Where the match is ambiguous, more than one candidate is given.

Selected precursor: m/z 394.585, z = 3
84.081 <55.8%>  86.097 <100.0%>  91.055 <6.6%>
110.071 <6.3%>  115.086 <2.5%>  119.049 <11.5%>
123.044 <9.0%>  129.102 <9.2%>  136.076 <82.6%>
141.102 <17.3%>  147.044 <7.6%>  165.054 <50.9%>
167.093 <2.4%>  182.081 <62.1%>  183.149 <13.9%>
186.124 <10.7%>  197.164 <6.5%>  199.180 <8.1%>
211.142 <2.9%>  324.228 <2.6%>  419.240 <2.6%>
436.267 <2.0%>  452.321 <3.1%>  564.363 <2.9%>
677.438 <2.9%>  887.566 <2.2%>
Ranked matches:
1. (cam)-KIHKPILLY, probability 0.35
2. KIH(cam)KPILLY, probability 0.35
3. K(cam)IHKPILLY, probability 0.20
The site of the modification is ambiguous.
Measured neutral mass: 1180.733 Da
Peak labels under the best match:
y1 182.081
b1 186.124
b3 436.267
b4 564.363
b2-H2O++ 141.102
b3-NH3 419.240
internal PI-CO 183.149
internal PI 211.142
internal PIL 324.228
internal KPIL 452.321
Imm-K-NH3 84.081
Imm-L/I 86.097
Imm-H 110.071
Imm-Y 136.076

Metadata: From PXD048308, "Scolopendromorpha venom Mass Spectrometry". Recorded for this sample: organism: Hemiscolopendra marginata; material: whole venom; extract: tryptic digest with spiked E. coli protein standards. Cleavage enzyme: trypsin. Acquired on Q Exactive HF.